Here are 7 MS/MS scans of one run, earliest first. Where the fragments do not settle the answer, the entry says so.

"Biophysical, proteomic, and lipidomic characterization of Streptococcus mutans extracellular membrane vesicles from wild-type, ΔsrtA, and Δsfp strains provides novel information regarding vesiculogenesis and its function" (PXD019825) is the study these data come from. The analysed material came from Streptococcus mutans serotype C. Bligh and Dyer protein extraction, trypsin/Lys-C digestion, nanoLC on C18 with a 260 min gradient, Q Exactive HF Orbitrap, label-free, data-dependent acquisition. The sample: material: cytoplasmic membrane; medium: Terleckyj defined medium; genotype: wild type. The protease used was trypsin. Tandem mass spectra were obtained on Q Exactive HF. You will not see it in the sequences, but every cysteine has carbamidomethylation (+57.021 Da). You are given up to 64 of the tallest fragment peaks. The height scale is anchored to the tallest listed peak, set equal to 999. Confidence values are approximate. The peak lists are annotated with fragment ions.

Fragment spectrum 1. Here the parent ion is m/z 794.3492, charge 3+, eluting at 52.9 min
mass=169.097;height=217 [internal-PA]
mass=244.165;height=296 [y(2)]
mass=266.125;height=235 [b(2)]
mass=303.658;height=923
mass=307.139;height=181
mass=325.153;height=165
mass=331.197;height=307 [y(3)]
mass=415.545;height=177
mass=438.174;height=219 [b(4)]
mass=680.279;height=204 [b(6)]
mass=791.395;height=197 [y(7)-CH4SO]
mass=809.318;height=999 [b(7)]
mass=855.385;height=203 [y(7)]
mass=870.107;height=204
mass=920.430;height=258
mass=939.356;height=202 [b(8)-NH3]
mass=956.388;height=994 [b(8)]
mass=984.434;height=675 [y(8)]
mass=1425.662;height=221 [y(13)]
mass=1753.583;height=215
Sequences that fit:
  HQGN[+0.9840]NQEFPASSVEYM[+15.9949]DVSPK: medium, 75%
  HQGNN[+0.9840]QEFPASSVEYM[+15.9949]DVSPK: very low, 5%
  none of these: very low, 20%
Positional isomers that this scan does not fully resolve.

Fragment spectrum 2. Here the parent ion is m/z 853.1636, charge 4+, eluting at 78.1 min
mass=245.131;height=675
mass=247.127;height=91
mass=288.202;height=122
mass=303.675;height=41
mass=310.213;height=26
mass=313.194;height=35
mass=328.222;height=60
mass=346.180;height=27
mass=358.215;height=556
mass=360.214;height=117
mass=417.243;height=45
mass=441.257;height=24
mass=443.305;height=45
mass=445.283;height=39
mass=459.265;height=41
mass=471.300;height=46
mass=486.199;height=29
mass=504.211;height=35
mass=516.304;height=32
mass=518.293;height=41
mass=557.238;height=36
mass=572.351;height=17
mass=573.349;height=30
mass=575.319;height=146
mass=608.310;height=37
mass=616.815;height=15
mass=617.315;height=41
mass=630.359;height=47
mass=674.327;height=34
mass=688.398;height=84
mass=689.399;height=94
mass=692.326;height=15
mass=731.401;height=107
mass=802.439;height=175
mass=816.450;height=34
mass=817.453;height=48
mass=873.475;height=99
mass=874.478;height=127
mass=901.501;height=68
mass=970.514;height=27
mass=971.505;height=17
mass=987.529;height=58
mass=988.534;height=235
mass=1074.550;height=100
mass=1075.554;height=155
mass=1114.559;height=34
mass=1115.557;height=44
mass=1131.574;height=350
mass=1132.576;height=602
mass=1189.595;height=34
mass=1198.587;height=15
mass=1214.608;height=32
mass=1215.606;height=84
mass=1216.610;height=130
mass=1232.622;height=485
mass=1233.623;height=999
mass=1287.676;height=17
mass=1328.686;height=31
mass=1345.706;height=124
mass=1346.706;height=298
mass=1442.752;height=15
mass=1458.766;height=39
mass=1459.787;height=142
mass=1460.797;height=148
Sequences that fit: unassigned

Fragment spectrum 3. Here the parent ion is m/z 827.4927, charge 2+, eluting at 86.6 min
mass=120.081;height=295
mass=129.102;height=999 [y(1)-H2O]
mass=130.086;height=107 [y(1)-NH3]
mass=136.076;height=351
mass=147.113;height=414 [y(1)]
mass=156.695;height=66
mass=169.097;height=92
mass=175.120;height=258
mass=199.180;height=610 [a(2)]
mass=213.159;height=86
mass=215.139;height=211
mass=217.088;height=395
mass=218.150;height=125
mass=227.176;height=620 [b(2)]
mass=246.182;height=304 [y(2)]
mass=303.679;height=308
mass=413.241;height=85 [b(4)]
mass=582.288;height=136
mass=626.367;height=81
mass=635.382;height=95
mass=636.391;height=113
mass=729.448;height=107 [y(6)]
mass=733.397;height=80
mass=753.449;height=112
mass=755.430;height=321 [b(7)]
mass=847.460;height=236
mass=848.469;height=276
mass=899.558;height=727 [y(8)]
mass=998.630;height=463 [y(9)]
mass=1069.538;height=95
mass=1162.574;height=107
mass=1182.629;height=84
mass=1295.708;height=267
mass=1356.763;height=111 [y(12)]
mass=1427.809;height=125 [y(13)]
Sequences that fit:
  LLADDKVGILE[+14.0157]QVVK: medium, 80%
  none of these: very low, 20%

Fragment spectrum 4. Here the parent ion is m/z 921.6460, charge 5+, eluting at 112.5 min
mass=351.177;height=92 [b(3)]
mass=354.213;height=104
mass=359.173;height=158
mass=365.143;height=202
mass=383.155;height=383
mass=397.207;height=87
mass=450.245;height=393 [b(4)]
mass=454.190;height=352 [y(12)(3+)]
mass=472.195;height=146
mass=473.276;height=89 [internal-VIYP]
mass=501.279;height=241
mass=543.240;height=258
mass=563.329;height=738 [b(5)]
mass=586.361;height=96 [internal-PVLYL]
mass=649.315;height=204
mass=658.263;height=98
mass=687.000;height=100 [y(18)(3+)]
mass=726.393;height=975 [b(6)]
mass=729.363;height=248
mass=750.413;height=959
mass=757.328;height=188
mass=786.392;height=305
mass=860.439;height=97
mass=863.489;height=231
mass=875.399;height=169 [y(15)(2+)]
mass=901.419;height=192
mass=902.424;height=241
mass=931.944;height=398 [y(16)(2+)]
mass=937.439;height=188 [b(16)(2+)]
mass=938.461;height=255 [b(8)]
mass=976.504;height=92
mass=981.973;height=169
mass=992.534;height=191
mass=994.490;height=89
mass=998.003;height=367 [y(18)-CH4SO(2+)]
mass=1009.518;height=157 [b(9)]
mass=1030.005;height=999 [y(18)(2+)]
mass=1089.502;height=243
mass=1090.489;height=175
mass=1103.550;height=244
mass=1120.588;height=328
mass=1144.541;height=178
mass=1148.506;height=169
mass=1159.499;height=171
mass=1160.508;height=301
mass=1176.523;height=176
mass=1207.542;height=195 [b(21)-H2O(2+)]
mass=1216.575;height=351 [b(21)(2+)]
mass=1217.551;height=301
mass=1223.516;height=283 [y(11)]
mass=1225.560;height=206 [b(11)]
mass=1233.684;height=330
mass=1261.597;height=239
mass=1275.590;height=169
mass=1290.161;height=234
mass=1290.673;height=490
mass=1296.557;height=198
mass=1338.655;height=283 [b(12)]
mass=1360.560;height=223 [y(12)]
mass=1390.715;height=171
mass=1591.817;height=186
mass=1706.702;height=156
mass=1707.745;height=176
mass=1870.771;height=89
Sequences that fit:
  HVNVIYPDASEIKEDYINDTDIPVLYLLHGM[+15.9949]GGNENSWQK via the M+1 peak: fairly high, 85%
  HVNVIYPDASEIKEDYIN[+0.9840]DTDIPVLYLLHGM[+15.9949]GGNENSWQK: very low, 5%
Deamidation and a 13C precursor both add about 1 Da.
Elemental formula: C205H308N52O67S

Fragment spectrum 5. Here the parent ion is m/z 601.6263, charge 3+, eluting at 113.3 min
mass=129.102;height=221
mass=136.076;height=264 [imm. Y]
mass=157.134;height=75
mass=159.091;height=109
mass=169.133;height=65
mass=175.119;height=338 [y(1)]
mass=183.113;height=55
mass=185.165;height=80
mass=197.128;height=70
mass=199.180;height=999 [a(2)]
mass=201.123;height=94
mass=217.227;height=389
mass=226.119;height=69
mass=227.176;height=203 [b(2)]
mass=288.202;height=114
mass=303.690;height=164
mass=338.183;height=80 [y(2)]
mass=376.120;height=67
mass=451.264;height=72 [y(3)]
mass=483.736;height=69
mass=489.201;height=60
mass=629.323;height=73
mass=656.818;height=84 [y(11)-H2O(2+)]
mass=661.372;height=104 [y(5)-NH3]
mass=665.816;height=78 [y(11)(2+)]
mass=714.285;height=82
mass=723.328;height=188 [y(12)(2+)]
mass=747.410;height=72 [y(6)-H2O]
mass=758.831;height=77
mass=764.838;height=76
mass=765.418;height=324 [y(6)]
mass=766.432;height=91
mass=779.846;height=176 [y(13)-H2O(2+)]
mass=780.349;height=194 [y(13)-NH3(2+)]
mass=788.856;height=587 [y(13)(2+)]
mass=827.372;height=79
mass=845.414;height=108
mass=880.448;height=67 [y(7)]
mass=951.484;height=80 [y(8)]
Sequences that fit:
  LIMDEIVADSNLIYR with a calcium ion in place of two protons (+37.947 Da); the site is not settled: fairly high, 90%

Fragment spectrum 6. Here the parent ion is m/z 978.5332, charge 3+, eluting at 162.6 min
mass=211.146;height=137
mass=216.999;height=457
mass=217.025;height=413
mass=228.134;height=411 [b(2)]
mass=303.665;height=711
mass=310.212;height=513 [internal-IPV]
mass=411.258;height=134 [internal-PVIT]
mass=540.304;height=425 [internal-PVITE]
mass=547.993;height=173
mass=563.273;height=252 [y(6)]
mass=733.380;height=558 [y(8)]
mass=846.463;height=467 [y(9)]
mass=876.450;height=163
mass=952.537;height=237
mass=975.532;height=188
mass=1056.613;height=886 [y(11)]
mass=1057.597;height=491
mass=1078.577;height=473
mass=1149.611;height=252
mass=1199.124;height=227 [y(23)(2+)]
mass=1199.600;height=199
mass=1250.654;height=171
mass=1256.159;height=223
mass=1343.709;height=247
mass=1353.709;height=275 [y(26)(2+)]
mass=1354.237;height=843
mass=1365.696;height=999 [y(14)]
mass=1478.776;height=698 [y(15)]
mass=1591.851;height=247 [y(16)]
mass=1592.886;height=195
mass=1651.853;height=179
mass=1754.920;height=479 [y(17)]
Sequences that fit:
  NIPVITEVELAYLISEAPIIGITGSNGK and a sodium ion in place of a proton (+21.982 Da), position not fixed by the fragments: low, 40%
  none of these: low, 60%

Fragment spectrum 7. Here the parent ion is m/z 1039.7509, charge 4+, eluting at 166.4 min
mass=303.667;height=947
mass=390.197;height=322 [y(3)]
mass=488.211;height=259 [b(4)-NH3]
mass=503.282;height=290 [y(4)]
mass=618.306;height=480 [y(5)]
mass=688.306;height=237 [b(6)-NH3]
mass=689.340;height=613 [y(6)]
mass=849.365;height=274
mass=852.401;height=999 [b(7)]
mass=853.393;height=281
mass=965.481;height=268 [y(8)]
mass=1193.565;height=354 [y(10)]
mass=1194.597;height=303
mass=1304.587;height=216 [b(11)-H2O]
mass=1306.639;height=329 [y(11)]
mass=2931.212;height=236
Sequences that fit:
  QTQFAEFEDLIYKADQAGDVLTSDYLNNLYADLNEK via the M+1 peak: low, 55%
  none of these: low, 45%